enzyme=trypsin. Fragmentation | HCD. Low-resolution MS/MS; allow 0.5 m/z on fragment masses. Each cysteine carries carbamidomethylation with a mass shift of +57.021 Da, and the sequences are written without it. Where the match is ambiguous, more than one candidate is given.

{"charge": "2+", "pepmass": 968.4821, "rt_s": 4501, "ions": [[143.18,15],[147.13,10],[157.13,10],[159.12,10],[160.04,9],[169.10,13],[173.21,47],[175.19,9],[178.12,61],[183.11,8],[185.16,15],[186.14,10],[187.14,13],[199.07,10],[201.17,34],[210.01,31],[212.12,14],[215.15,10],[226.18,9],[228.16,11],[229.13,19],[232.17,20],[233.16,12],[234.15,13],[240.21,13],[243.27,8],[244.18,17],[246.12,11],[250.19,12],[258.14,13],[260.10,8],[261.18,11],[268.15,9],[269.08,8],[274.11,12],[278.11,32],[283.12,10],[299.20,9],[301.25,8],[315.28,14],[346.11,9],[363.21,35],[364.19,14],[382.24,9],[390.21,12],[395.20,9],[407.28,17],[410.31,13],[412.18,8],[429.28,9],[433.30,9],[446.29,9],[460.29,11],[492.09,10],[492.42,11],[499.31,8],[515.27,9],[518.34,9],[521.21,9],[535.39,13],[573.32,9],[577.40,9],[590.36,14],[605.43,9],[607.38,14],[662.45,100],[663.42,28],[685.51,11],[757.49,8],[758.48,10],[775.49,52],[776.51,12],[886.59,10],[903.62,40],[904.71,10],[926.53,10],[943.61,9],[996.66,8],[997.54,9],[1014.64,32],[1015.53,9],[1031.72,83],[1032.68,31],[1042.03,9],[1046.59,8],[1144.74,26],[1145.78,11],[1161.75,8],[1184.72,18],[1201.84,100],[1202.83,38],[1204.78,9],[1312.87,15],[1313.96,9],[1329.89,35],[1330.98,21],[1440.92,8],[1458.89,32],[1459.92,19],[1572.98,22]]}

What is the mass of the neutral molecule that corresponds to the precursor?
Evaluating 2 × (m/z − 1.00728) gives 1934.950 Da.

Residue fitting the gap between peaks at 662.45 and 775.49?
Here the gap is 113.04, a match for leucine or isoleucine (L/I) with its residue mass of 113.08.

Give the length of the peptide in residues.
The peptide has 17 residues.

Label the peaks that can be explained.
175.19 y1 | 232.17 y2 | 363.21 y3 | 492.42 y4 | 605.43 y5 | 662.45 y6 | 775.49 y7 | 903.62 y8 | 1031.72 y9 | 1144.74 y10 | 1201.84 y11 | 1329.89 y12 | 1458.89 y13 | 1572.98 y14 | 201.17 b2 | 607.38 b5 | 1161.75 b10 | 215.15 y2-17 | 757.49 y7-18 | 758.48 y7-17 | 886.59 y8-17 | 1184.72 y11-17 | 183.11 b2-18 | 460.29 b4-18 | 590.36 b5-17 | 173.21 a2 | 663.42 y6 isotope | 776.51 y7 isotope | 904.71 y8 isotope | 1032.68 y9 isotope | 1145.78 y10 isotope | 1202.83 y11 isotope | 1330.98 y12 isotope | 1459.92 y13 isotope

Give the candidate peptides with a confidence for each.
SIYNEQGIQQIGLEMGR (confident)

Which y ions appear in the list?
y1, y2, y3, y4, y5, y6, y7, y8, y9, y10, y11, y12, y13 and y14.